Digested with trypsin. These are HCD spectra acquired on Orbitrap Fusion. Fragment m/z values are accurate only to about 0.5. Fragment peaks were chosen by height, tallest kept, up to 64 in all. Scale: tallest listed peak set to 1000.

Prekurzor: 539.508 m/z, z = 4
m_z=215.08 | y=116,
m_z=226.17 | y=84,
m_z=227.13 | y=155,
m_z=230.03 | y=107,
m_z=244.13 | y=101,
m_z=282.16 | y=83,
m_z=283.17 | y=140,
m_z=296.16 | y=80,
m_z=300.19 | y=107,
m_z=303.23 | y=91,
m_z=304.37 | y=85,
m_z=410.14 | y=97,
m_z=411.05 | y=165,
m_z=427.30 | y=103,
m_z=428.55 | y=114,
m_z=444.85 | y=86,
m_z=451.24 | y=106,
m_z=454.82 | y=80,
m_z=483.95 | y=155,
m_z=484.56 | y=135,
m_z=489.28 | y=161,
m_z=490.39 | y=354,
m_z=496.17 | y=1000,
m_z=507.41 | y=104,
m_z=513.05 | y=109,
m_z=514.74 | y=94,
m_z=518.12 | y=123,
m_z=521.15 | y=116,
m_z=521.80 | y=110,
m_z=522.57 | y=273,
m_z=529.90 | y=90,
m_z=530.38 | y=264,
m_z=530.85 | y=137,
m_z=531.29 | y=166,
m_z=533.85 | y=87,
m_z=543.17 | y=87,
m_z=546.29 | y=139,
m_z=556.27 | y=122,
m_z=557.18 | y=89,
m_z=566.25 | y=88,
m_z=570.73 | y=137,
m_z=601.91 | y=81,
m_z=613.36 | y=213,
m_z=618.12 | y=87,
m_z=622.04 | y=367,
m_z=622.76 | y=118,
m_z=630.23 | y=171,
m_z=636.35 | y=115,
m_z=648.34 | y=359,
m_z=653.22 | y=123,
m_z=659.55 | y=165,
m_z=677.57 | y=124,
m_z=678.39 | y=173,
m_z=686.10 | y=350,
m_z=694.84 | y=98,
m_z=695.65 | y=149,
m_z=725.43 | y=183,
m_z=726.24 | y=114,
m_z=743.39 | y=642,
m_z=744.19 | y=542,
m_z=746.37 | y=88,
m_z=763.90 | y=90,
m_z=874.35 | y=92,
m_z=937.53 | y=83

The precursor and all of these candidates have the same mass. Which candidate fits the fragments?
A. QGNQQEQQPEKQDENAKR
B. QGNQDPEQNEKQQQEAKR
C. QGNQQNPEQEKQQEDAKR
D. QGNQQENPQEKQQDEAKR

C, i.e. QGNQQNPEQEKQQEDAKR. Count of matched b and y ions: 6 for A, 6 for B, 14 for C and 11 for D.

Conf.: secure
Interpreted peaks: 282.16 -> b3-H2O | 300.19 -> b3 | 303.23 -> y2 | 410.14 -> b4-H2O | 489.28 -> y4 | 496.17 -> y12^3 | 513.05 -> b9^2 | 556.27 -> b5 | 566.25 -> y9^2 | 630.23 -> y10^2 | 653.22 -> b6-NH3 | 694.84 -> y11^2 | 743.39 -> y12^2 | 746.37 -> y6 | 874.35 -> y7